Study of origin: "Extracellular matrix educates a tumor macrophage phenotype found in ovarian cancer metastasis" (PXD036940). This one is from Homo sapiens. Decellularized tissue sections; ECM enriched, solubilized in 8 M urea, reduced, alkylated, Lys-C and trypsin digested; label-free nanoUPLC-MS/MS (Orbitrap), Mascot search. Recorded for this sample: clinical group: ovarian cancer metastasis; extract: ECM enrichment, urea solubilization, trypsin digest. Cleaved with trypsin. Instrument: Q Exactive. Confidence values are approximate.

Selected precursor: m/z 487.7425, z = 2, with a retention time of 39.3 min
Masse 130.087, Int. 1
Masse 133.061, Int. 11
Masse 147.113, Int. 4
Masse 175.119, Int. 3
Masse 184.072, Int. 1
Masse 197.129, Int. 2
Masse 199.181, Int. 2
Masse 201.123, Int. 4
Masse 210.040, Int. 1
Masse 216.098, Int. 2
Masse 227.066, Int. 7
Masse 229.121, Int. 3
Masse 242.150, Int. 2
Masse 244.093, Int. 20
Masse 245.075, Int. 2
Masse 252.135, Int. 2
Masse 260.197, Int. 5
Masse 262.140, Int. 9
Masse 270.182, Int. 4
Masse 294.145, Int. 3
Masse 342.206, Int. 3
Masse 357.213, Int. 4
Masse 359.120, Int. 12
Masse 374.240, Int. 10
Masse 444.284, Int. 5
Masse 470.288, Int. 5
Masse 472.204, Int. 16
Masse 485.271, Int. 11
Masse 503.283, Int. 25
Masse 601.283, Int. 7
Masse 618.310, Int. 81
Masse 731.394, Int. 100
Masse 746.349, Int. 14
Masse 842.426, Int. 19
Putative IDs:
* DQIDENLK (99%)
Calculated monoisotopic mass: 973.4716 Da; Precursor error: -1.2 ppm; Share of listed intensity explained: 82%; Bond coverage: 6 of 7; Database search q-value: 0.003; Neutral mass: 973.470 Da; Residues whose order the peaks leave open: D1-Q2
Fragment assignments: 130.087 = y1-NH3, 147.113 = y1, 216.098 = a2, 227.066 = b2-NH3, 242.150 = int(QI), 244.093 = b2, 245.075 = int(DE), 260.197 = y2, 357.213 = y3-NH3, 359.120 = int(DEN), 374.240 = y3, 472.204 = b4, 485.271 = y4-H2O, 503.283 = y4, 601.283 = y5-NH3, 618.310 = y5, 731.394 = y6, 842.426 = y7-NH3